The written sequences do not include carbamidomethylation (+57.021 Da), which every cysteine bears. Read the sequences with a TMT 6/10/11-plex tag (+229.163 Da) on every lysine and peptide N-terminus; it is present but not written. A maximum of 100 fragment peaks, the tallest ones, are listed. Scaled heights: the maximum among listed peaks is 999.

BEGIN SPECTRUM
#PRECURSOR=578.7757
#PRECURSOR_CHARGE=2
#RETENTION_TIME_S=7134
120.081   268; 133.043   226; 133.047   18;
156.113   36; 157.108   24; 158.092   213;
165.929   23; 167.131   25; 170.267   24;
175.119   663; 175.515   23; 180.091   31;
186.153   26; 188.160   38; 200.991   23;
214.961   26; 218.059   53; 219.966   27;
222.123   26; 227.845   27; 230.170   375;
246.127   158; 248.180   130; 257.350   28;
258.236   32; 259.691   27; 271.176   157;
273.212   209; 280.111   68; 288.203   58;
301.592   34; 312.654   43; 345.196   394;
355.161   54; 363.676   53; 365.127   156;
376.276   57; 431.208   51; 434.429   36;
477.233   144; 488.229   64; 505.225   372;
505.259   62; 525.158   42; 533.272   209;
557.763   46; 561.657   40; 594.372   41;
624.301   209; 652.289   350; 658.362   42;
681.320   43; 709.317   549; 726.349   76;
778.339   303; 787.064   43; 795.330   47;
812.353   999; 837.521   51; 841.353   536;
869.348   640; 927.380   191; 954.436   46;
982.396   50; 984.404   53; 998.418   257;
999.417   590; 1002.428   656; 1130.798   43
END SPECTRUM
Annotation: 120.081 is imm(F); 133.043 is imm(C(cam)); 157.108 is y1-H2O; 158.092 is y1-NH3; 175.119 is y1; 218.059 is internal-GC; 230.170 is cleaved tag; 271.176 is y2-NH3; 288.203 is y2; 345.196 is b1; 365.127 is internal-CFG; 431.208 is y3-NH3; 477.233 is a2; 488.229 is y4-NH3; 505.225 is b2; 505.259 is y4; 525.158 is internal-CFGC; 624.301 is a3; 681.320 is a4; 709.317 is b4; 795.330 is y6-NH3; 812.353 is y6; 841.353 is a5; 869.348 is b5
Peptide call: DCFGCLR
Confidence: 99%
Runners-up: none found
Molecular formula: C45[13C]4H78N13[15N]O14S2
Share of listed intensity explained: 59%
Cleavages seen: 6 of 6
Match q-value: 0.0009
Source protein: Barrier-to-autointegration factor (BANF1, O75531)
Order taken from the database: none

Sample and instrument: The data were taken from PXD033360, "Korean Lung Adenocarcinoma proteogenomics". Sample origin: Homo sapiens. Recorded for this sample: material: lung tissue; clinical group: never-smoker lung adenocarcinoma without EGFR or ALK alteration; extract: tryptic peptides, high-pH reversed-phase fraction, global proteome; fraction: 12. The sample was digested using trypsin. Data were collected with HCD fragmentation on Q Exactive.